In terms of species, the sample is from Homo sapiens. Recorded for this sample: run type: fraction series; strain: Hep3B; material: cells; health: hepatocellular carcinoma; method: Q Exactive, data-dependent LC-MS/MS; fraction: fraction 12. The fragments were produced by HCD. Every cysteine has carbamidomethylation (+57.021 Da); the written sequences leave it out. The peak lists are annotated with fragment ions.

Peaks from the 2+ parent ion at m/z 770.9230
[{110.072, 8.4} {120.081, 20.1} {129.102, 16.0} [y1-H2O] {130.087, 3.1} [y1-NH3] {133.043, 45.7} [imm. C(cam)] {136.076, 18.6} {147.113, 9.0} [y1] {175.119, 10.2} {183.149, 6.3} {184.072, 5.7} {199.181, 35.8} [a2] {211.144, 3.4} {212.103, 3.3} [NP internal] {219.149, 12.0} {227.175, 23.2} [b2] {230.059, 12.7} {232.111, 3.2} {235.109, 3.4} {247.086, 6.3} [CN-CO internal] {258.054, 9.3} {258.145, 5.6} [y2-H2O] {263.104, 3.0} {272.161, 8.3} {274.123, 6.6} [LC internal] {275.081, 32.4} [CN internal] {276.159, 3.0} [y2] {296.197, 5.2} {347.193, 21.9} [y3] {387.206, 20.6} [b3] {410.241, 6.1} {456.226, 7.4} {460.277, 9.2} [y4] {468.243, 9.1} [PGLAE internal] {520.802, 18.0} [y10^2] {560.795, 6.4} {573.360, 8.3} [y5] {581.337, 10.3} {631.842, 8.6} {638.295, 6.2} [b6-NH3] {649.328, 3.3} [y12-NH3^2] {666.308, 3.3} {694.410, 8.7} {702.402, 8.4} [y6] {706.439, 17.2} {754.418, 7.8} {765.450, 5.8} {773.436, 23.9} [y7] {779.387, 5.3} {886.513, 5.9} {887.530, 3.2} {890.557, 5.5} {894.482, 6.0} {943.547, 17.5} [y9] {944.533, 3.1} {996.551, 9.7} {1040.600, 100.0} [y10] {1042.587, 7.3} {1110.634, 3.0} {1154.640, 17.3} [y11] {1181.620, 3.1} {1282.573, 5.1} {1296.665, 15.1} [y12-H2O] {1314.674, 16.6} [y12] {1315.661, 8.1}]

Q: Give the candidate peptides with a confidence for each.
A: LLCNPGLAELIAEK [99%]